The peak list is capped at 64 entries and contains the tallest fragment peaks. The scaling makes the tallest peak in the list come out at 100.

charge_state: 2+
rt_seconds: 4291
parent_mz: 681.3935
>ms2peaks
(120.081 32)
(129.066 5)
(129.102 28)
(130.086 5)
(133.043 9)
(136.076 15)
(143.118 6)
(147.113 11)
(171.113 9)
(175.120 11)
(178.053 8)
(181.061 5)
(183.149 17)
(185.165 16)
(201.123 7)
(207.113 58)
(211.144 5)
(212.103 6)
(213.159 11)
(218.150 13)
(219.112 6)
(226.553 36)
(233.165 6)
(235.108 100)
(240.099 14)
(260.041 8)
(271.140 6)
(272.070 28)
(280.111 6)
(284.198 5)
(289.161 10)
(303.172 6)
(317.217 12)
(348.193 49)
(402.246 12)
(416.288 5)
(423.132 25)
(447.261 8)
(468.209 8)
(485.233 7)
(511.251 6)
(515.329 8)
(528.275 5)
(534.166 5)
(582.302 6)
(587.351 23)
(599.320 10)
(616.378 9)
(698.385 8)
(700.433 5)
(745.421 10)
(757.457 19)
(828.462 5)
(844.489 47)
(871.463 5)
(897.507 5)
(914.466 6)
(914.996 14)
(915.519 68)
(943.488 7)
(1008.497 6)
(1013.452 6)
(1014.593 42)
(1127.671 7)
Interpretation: SFIVASGIGNVVAK
Confidence: very high, 99%
Mods: none
Molecular formula: C62H104N16O18
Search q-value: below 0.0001
Measured neutral mass: 1360.772 Da
Residues whose order the peaks leave open: S1-F2, G9-N10
Fragment matches: y(1) at 147.113 | y(2) at 218.150 | y(3) at 317.217 | y(4) at 416.288 | y(6) at 587.351 | y(7) at 700.433 | y(8) at 757.457 | y(9) at 844.489 | y(10) at 915.519 | y(11) at 1014.593 | y(12) at 1127.671 | b(2) at 235.108 | b(3) at 348.193 | b(4) at 447.261 | y(1)-H2O at 129.102 | y(1)-NH3 at 130.086 | y(2)-NH3 at 201.123 | y(10)-H2O at 897.507 | a(2) at 207.113 | internal VA-CO at 143.118 | internal VA at 171.113 | internal IV-CO at 185.165 | internal IV at 213.159 | internal GNV at 271.140 | internal IVA at 284.198 | Imm-F at 120.081

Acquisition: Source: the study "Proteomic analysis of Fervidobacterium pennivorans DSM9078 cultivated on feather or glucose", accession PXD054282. Source species: Fervidobacterium pennivorans DSM 9078. Conditions of this sample: strain: DSM 9078; genome: CP003260. The enzyme used for digestion was trypsin. Measurements were performed with Orbitrap Exploris 480 as the instrument.